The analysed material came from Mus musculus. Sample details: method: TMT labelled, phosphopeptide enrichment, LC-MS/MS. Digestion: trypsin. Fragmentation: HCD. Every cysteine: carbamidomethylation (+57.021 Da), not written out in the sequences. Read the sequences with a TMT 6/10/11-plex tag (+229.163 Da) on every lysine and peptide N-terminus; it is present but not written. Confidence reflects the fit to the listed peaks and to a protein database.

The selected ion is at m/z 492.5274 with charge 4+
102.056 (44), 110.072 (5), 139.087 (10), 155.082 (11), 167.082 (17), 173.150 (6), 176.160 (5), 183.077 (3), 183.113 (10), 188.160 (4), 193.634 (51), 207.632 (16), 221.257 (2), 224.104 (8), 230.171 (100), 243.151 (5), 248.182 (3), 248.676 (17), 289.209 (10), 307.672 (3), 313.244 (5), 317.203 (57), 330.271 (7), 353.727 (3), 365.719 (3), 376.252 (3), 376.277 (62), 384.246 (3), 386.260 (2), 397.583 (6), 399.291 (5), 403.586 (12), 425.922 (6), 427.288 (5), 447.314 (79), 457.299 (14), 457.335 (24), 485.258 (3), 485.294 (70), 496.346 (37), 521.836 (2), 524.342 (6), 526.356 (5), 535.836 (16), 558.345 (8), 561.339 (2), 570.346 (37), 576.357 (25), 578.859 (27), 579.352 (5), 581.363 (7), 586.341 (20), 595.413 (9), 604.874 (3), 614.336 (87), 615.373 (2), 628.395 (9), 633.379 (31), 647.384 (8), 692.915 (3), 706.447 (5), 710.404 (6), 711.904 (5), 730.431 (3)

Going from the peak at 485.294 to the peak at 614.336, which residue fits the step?
The gap is 129.042, which matches glutamate (E), residue mass 129.043.

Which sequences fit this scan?
  SPAEVKS[+79.9663]PGEAK	near certain, 99%

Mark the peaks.
- 102.056: E immonium
- 155.082: PG internal
- 230.171: whole tag
- 289.209: a1
- 317.203: b1
- 365.719: y5++
- 376.277: y1
- 386.260: a2
- 447.314: y2
- 457.299: a3
- 457.335: VK internal
- 485.294: b3
- 535.836: b6++
- 558.345: y3-H2O
- 570.346: b7-H3PO4++
- 576.357: y3
- 578.859: y7-H3PO4++
- 586.341: a4
- 614.336: b4
- 615.373: y4-H2O
- 628.395: y8-H3PO4++
- 633.379: y4
- 647.384: b9-H3PO4++
- 692.915: y9-H3PO4++
- 711.904: b10-H3PO4++
- 730.431: y5